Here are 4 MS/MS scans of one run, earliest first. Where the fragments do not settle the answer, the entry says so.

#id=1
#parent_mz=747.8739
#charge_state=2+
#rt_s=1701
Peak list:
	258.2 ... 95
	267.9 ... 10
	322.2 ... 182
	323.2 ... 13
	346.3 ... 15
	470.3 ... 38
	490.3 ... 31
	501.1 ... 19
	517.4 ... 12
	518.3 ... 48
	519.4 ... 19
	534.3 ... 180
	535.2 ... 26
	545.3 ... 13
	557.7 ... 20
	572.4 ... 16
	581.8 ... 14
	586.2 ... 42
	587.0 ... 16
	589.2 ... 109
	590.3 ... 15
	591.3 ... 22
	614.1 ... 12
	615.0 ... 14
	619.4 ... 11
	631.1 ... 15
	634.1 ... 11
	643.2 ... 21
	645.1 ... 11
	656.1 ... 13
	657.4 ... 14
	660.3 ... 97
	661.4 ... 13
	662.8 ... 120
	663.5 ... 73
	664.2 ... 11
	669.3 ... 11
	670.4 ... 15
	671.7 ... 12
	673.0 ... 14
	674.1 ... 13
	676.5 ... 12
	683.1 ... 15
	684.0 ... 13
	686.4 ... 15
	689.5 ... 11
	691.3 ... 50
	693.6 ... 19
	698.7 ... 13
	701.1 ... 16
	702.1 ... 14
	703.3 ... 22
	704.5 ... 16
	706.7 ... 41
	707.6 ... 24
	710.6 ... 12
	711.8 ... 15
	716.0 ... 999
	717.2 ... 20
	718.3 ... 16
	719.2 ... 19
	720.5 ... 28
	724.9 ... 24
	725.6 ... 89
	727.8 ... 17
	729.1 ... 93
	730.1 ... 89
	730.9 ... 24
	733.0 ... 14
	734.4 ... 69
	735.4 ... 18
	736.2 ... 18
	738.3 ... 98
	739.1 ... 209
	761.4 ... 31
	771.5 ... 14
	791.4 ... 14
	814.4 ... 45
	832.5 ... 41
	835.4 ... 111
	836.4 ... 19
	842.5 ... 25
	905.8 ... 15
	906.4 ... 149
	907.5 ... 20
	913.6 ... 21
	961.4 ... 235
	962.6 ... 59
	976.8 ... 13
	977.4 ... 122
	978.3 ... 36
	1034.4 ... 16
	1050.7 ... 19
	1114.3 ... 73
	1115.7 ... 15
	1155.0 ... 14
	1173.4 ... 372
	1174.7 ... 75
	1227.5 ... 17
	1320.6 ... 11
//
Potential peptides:
- (+57.02)-LPLHAATAEPDM(+15.99)R, 70%
Fragment annotation: 322.2 y(2)+ | 490.3 a(4)+ | 518.3 b(4)+ | 519.4 b(4)+ iso1 | 534.3 y(4)+ | 535.2 y(4)+ iso1 | 589.2 b(5)+ | 590.3 b(5)+ iso1 | 660.3 b(6)+ | 661.4 b(6)+ iso1 | 662.8 y(12)++ | 734.4 y(6)+ | 735.4 y(6)+ iso1 | 739.1 precursor-H2O++ | 761.4 b(7)+ | 814.4 b(8)-H2O+ | 832.5 b(8)+ | 835.4 y(7)+ | 836.4 y(7)+ iso1 | 906.4 y(8)+ | 907.5 y(8)+ iso1 | 961.4 b(9)+ | 962.6 b(9)+ iso1 | 977.4 y(9)+ | 978.3 y(9)+ iso1 | 1114.3 y(10)+ | 1173.4 b(11)+

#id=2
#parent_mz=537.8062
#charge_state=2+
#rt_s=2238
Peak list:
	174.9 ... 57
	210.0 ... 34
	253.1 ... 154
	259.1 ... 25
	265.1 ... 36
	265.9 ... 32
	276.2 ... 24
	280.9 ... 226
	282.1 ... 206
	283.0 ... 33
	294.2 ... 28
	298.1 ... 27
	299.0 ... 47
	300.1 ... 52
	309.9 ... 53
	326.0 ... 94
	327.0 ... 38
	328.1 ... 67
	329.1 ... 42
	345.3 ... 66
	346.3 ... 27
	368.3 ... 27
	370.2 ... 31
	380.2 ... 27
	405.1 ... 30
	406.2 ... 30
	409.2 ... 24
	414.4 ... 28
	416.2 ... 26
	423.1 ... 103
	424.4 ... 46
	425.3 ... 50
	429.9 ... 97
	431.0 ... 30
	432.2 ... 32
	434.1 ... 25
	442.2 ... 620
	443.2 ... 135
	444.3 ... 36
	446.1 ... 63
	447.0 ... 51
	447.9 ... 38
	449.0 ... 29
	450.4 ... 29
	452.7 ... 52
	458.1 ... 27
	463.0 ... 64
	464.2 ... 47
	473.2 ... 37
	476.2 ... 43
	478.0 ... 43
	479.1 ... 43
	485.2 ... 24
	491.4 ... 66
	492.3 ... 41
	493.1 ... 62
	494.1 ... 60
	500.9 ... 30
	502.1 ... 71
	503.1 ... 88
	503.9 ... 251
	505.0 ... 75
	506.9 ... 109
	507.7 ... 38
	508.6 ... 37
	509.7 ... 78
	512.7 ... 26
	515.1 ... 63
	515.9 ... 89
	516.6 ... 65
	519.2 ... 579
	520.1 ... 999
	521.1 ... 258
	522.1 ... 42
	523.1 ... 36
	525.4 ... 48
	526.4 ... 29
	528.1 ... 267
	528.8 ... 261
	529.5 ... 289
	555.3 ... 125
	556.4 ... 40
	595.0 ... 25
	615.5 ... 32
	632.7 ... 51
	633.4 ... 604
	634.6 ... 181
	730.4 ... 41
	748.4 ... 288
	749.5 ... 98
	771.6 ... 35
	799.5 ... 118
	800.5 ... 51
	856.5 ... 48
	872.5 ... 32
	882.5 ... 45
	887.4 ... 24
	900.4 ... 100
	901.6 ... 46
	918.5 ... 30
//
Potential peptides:
- (+57.02)-IRDLPFTR, 90%
Modifications: carbamidomethylation on the N-terminus
Intensity explained: 45%
Source protein: Ankyrin repeat domain-containing protein 55 (ANKRD55, Q3KP44)
Fragment annotation: 259.1 y(2)-NH3+ | 276.2 y(2)+ | 423.1 y(3)+ | 425.3 b(3)-NH3+ | 442.2 b(3)+ | 443.2 b(3)+ iso1 | 520.1 y(4)+ | 521.1 y(4)+ iso1 | 528.8 precursor-H2O++ | 555.3 b(4)+ | 556.4 b(4)+ iso1 | 633.4 y(5)+ | 634.6 y(5)+ iso1 | 730.4 y(6)-H2O+ | 748.4 y(6)+ | 749.5 y(6)+ iso1 | 799.5 b(6)+ | 800.5 b(6)+ iso1 | 882.5 b(7)-H2O+ | 887.4 y(7)-NH3+ | 900.4 b(7)+ | 901.6 b(7)+ iso1

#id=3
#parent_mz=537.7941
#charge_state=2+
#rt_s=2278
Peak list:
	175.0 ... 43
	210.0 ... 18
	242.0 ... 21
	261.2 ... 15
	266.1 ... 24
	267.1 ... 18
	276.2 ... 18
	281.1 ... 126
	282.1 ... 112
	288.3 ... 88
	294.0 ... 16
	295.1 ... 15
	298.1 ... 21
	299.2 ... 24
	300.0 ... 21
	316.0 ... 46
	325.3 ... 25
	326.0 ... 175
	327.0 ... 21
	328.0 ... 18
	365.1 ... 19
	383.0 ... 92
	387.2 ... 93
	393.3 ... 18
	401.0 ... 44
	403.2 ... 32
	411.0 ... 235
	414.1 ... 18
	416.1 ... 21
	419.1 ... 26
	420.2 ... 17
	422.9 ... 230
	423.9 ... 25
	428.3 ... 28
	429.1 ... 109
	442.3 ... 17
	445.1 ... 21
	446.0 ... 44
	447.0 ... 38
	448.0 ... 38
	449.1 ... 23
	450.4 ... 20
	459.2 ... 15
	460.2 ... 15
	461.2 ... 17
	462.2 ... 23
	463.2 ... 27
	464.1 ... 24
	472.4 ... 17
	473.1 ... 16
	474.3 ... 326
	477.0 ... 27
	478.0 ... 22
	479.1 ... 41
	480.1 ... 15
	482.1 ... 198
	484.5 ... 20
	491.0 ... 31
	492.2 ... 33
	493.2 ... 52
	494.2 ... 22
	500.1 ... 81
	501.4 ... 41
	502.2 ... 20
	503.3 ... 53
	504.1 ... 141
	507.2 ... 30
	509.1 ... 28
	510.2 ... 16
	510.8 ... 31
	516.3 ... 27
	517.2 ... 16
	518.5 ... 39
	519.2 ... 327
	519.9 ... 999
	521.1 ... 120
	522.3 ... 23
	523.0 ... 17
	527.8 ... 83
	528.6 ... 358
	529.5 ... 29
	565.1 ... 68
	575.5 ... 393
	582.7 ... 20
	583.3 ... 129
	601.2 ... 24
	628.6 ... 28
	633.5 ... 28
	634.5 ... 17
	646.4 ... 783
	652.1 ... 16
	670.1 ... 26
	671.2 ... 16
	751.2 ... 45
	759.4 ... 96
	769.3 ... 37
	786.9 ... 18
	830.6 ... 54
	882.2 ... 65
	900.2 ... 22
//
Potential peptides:
- (+57.02)-EELARMLR, 40%
Fragment annotation: 175.0 y(1)+ | 288.3 y(2)+ | 298.1 b(2)-H2O+ | 316.0 b(2)+ | 411.0 b(3)-H2O+ | 419.1 y(3)+ | 429.1 b(3)+ | 482.1 b(4)-H2O+ | 500.1 b(4)+ | 528.6 precursor-H2O++ | 575.5 y(4)+ | 646.4 y(5)+ | 759.4 y(6)+ | 769.3 b(6)-H2O+

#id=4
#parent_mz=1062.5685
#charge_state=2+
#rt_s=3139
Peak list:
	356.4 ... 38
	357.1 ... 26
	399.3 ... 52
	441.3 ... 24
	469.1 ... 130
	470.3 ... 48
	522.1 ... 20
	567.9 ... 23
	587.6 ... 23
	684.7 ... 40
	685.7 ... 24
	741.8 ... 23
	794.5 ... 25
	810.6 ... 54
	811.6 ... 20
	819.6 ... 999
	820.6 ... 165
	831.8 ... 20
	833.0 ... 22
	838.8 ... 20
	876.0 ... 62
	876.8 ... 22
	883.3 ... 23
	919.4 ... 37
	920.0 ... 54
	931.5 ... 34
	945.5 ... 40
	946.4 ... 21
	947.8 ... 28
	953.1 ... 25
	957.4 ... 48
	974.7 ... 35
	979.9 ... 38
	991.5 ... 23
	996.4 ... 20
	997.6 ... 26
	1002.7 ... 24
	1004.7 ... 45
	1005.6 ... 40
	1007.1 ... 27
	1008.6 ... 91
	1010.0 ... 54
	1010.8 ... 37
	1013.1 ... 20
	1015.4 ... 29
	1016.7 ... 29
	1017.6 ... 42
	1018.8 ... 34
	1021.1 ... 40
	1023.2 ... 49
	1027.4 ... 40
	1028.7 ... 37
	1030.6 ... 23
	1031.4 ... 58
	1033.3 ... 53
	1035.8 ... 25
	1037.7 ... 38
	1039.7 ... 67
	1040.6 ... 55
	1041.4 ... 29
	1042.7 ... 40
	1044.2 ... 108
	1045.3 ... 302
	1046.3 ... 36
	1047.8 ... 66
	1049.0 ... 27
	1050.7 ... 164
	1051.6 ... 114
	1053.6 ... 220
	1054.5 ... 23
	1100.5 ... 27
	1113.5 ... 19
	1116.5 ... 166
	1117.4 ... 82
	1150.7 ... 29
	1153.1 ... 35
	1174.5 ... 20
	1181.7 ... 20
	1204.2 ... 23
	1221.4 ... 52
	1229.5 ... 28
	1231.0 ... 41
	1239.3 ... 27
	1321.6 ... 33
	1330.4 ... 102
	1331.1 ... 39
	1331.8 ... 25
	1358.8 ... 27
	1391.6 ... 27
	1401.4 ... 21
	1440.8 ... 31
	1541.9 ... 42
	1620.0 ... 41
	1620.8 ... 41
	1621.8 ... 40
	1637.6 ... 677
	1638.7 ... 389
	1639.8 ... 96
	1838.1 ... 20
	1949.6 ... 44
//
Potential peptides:
- (+57.02)-TQSLPPITLGNNFLTASHR, 75%
Fragment annotation: 357.1 b(3)-NH3+ | 399.3 y(3)+ | 469.1 b(4)-H2O+ | 794.5 b(7)+ | 819.6 y(15)++ | 945.5 y(8)+ | 946.4 y(8)+ iso1 | 991.5 b(9)-NH3+ | 1008.6 b(9)+ | 1053.6 precursor-H2O++ | 1116.5 y(10)+ | 1117.4 y(10)+ iso1 | 1330.4 y(12)+ | 1440.8 b(13)+ | 1620.0 y(15)-H2O+ | 1637.6 y(15)+ | 1638.7 y(15)+ iso1

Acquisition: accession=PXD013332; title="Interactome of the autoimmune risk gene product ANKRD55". Species: Homo sapiens. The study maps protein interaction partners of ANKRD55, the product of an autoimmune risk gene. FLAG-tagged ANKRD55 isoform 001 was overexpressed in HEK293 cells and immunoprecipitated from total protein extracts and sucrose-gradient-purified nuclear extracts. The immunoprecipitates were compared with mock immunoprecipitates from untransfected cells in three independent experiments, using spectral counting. Sample conditions: strain: HEK293; material: cells; genotype: overexpression of FLAG-ANKRD55 isoform 001; extract: nuclear extract, FLAG immunoprecipitate; method: nanoLC-MS/MS, LTQ Orbitrap XL, DDA CID. The peptides come from proteins digested with trypsin. The experiment used CID for fragmentation. MS2 resolution: low (0.5 m/z tolerance).